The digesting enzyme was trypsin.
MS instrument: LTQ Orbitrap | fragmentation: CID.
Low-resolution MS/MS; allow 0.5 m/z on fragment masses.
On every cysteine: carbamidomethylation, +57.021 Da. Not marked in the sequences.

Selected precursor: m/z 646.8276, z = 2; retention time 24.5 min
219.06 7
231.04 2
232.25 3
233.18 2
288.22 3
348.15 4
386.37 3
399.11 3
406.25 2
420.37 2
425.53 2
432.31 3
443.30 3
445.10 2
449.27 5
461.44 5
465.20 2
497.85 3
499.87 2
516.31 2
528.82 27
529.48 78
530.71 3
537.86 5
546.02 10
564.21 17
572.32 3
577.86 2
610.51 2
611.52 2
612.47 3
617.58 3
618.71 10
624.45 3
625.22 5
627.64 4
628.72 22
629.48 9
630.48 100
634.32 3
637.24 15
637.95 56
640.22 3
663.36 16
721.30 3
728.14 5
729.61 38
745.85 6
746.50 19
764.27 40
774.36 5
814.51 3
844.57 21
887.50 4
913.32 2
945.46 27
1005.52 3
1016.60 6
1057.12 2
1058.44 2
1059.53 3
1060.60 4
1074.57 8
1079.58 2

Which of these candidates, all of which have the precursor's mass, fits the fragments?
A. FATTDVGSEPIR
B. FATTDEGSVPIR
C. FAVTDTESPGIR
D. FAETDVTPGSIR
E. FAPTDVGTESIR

(D)
Matches (b and y ions) = 5 for A, 6 for B, 7 for C, 16 for D and 5 for E.

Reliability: very strong
Peak identities:
- b2, 219.06
- y2, 288.22
- b3, 348.15
- y4, 432.31
- b4, 449.27
- y10-H2O++, 528.82
- y5, 529.48
- b5-H2O, 546.02
- b5, 564.21
- y6-H2O, 612.47
- y6, 630.48
- precursor-H2O++, 637.95
- b6, 663.36
- y7, 729.61
- b7-H2O, 746.50
- b7, 764.27
- y8, 844.57
- y9, 945.46
- b10, 1005.52
- y10, 1074.57